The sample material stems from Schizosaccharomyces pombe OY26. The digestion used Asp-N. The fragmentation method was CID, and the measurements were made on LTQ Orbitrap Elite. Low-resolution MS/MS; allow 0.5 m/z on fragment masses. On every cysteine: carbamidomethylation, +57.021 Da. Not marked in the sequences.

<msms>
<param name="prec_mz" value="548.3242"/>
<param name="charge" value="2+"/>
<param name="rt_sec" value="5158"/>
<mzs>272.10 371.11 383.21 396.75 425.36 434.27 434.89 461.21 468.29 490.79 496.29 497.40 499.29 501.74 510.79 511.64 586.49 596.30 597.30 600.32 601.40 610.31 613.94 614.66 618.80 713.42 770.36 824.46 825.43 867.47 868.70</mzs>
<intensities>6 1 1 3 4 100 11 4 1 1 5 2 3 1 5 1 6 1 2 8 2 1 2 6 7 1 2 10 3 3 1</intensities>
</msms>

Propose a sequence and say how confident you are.
DLPGLTKVPVG (99%)

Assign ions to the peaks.
272.10 [y3], 499.29 [y5], 600.32 [y6], 867.47 [y9], 434.27 [y9++], 383.21 [b4], 496.29 [b5], 597.30 [b6], 824.46 [b8], 461.21 [b9++], 510.79 [b10++], 425.36 [y9-H2O++], 497.40 [b5 isotope], 601.40 [y6 isotope], 825.43 [b8 isotope]

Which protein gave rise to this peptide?
Vacuolar protein sorting-associated protein 1 (vps1, Q9URZ5), residues 153 to 163.